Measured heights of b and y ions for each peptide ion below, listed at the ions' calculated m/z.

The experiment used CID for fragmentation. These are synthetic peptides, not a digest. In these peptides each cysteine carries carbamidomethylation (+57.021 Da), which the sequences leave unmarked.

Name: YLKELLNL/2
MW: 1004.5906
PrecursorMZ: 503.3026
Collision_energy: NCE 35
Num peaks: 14
246.145 40 y2
277.155 38 b2
359.229 24 y3
405.250 7 b3
421.771 1 y7++
437.755 59 b7++
472.313 16 y4
534.292 3 b4
601.356 7 y5
647.376 34 b5
729.451 100 y6
760.460 64 b6
842.535 4 y7
874.503 35 b7

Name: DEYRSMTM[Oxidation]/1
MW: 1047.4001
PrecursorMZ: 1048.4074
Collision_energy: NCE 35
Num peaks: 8
408.140 2 b3
485.173 1 y4
564.241 10 b4
651.273 5 b5
782.314 5 b6
804.338 100 y6
883.361 28 b7
933.380 60 y7

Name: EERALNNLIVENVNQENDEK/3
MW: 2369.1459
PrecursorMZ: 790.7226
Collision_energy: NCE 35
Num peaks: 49
276.155 3 y2
300.161 1 b5++
317.638 1 y5++
381.667 1 y6++
391.182 8 y3
414.204 4 b7++
415.194 2 b3
438.688 1 y7++
470.746 20 b8++
486.231 2 b4
488.223 6 y8++
505.225 16 y4
527.288 21 b9++
545.244 8 y9++
576.822 17 b10++
599.315 5 b5
609.765 4 y10++
634.268 20 y5
641.344 24 b11++
659.299 19 y11++
698.365 27 b12++
713.358 5 b6
715.842 10 y12++
747.899 100 b13++
762.326 89 y6
772.384 92 y13++
804.921 3 b14++
827.401 7 b7
829.405 2 y14++
868.950 10 b15++
876.369 64 y7
886.427 3 y15++
933.471 18 b16++
940.485 16 b8
942.969 3 y16++
975.438 11 y8
990.493 8 b17++
1048.006 13 b18++
1053.569 19 b9
1056.538 2 y18++
1089.481 14 y9
1112.527 17 b19++
1121.059 3 y19++
1152.637 11 b10
1218.523 12 y10
1281.680 6 b11
1317.592 16 y11
1395.723 2 b12
1430.676 2 y12

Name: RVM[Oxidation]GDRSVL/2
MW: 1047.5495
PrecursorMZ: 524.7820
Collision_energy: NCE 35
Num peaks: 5
366.185 29 b6++
409.701 29 b7++
459.235 43 b8++
474.303 100 y4
575.261 57 b5

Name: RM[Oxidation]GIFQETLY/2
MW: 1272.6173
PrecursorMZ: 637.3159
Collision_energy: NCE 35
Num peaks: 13
295.165 7 y2
396.213 1 y3
439.713 1 b7++
474.249 9 b4
490.237 21 b8++
546.779 100 b9++
621.318 4 b5
653.314 1 y5
749.376 7 b6
800.383 4 y6
878.419 9 b7
979.467 16 b8
1092.551 6 b9

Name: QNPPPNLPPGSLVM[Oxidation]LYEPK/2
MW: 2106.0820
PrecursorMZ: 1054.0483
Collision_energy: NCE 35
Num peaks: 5
761.394 2 b7
835.945 2 y15++
884.471 2 y16++
932.997 100 y17++
1346.702 13 y12

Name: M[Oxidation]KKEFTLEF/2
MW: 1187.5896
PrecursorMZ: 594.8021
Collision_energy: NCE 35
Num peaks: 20
276.138 5 b2
295.129 7 y2
340.675 2 b5++
391.199 2 b6++
404.233 2 b3
408.213 2 y3
447.741 11 b7++
457.237 5 y7++
509.261 3 y4
512.263 100 b8++
521.284 16 y8++
533.275 5 b4
656.329 2 y5
680.344 8 b5
781.391 8 b6
785.372 2 y6
894.475 29 b7
913.467 7 y7
1023.518 6 b8
1041.562 1 y8

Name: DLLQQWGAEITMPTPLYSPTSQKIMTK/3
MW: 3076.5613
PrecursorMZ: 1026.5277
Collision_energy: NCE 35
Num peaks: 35
342.202 2 b3
470.261 2 b4
517.289 3 y9++
560.805 8 y10++
598.320 6 b5
642.337 2 y11++
747.405 17 y13++
748.439 4 y6
784.399 16 b6
797.929 2 y14++
835.471 2 y7
841.420 4 b7
846.455 52 y15++
912.457 40 b8
936.518 4 y8
962.500 53 y17++
1019.042 2 y18++
1033.571 2 y9
1041.500 5 b9
1083.563 34 y19++
1119.081 9 y20++
1120.603 8 y10
1147.592 100 y21++
1154.584 12 b10
1240.632 66 y22++
1255.632 8 b11
1283.666 3 y11
1304.661 34 y23++
1368.690 24 y24++
1386.672 7 b12
1425.232 4 y25++
1493.803 3 y13
1584.773 2 b14
1691.904 3 y15
1794.909 1 b16

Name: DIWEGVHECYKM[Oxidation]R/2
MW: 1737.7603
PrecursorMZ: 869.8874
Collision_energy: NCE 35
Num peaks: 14
415.198 10 b3
598.271 50 y9++
601.262 20 b5
662.792 20 y10++
700.330 20 b6
709.314 20 b11++
755.832 100 y11++
773.343 40 y5
812.374 100 y12++
837.389 30 b7
902.386 30 y6
966.432 30 b8
1039.445 80 y7
1195.535 40 y9

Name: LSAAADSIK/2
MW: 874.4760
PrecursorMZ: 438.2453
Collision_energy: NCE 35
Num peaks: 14
201.123 35 b2
272.160 3 b3
338.187 7 y7++
343.198 8 b4
347.229 4 y3
381.703 3 y8++
414.235 3 b5
462.256 7 y4
529.262 2 b6
533.293 24 y5
604.330 28 y6
675.367 100 y7
729.378 1 b8
762.399 23 y8

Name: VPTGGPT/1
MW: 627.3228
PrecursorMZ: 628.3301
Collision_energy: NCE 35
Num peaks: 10
197.128 4 b2
217.118 24 y2
274.140 5 y3
298.176 19 b3
331.161 4 y4
355.198 15 b4
412.219 71 b5
432.209 16 y5
509.272 11 b6
529.262 100 y6